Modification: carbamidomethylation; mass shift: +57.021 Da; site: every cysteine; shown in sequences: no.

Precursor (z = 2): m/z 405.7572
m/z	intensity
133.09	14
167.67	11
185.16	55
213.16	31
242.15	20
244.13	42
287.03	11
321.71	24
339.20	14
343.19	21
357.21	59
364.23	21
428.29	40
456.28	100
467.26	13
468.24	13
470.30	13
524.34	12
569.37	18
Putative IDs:
1) VLIPPGSK: 0.60
Precursor neutral mass: 809.500 Da
Assignments:
185.16 a2
213.16 b2
467.26 y5-H2O
468.24 y5-NH3

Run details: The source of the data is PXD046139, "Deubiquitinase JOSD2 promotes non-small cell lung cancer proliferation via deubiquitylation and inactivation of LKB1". The sample was obtained from Homo sapiens. The sample: material: cell lysate affinity pull-down. The sample was digested using trypsin. Acquisition: HCD on Q Exactive Plus.